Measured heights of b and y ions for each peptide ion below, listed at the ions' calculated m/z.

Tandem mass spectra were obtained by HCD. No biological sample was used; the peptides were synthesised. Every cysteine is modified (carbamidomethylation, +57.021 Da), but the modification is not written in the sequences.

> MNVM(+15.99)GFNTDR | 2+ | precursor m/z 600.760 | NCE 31
(175.119, 21) <y1+>
(246.091, 68) <b2+>
(290.146, 4) <y2+>
(345.159, 27) <b3+>
(391.194, 7) <y3+>
(428.685, 13) <y7++>
(478.219, 18) <y8++>
(492.194, 7) <b4+>
(505.237, 19) <y4+>
(535.240, 2) <y9++>
(652.305, 11) <y5+>
(709.326, 100) <y6+>
(856.362, 62) <y7+>
(955.430, 25) <y8+>
(1069.473, 7) <y9+>

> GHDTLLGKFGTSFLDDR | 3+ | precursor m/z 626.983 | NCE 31
(175.119, 38) <y1+>
(195.088, 100) <b2+>
(290.146, 78) <y2+>
(310.115, 32) <b3+>
(405.173, 11) <y3+>
(411.162, 21) <b4+>
(411.727, 2) <b8++>
(455.717, 3) <y8++>
(485.261, 8) <b9++>
(513.772, 5) <b10++>
(518.257, 14) <y4+>
(524.246, 29) <b5+>
(564.296, 2) <b11++>
(593.299, 17) <y10++>
(621.809, 24) <y11++>
(637.330, 29) <b6+>
(665.325, 22) <y5+>
(678.351, 19) <y12++>
(681.346, 2) <b13++>
(694.352, 17) <b7+>
(734.893, 11) <y13++>
(752.357, 35) <y6+>
(785.417, 21) <y14++>
(795.402, 5) <b15++>
(822.447, 8) <b8+>
(842.931, 46) <y15++>
(853.405, 25) <y7+>
(910.427, 83) <y8+>
(1026.537, 3) <b10+>
(1057.495, 60) <y9+>
(1185.590, 3) <y10+>
(1242.611, 22) <y11+>
(1355.695, 6) <y12+>

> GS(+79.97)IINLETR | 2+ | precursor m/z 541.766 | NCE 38
(175.119, 12) <y1+>
(225.027, 3) <b2+>
(276.167, 33) <y2+>
(405.209, 19) <y3+>
(518.293, 28) <y4+>
(632.336, 100) <y5+>
(745.420, 86) <y6+>
(858.504, 2) <y7+>

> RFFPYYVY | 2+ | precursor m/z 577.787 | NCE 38
(182.081, 44) <y1+>
(274.653, 3) <b4++>
(281.150, 13) <y2+>
(304.177, 4) <b2+>
(451.245, 39) <b3+>
(548.298, 4) <b4+>
(711.361, 100) <b5+>
(874.425, 66) <b6+>
(973.493, 6) <b7+>

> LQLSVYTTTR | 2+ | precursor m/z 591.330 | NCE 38
(175.119, 18) <y1+>
(242.150, 100) <b2+>
(276.167, 6) <y2+>
(355.234, 6) <b3+>
(377.214, 7) <y3+>
(478.262, 16) <y4+>
(641.325, 43) <y5+>
(740.394, 20) <y6+>
(827.426, 72) <y7+>
(940.510, 90) <y8+>
(1068.568, 3) <y9+>

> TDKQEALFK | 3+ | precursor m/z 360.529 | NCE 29
(147.113, 77) <y1+>
(204.136, 3) <y3++>
(217.082, 9) <b2+>
(294.181, 100) <y2+>
(301.643, 2) <b5++>
(345.177, 7) <b3+>
(407.265, 32) <y3+>
(432.253, 19) <y7++>
(473.235, 18) <b4+>
(478.302, 28) <y4+>
(489.766, 13) <y8++>
(602.278, 8) <b5+>
(607.345, 18) <y5+>
(673.315, 3) <b6+>
(735.404, 23) <y6+>

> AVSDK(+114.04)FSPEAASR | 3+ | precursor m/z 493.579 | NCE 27
(171.113, 35) <b2+>
(175.119, 4) <y1+>
(258.145, 2) <b3+>
(262.151, 7) <y2+>
(315.664, 74) <y6++>
(333.188, 16) <y3+>
(359.180, 9) <y7++>
(373.172, 1) <b4+>
(404.225, 39) <y4+>
(425.209, 1) <b7++>
(533.268, 24) <y5+>
(553.783, 24) <y9++>
(611.297, 6) <y10++>
(615.310, 3) <b5+>
(630.321, 100) <y6+>
(654.813, 53) <y11++>
(704.347, 3) <y12++>
(717.353, 59) <y7+>
(762.378, 6) <b6+>
(849.410, 10) <b7+>
(864.421, 42) <y8+>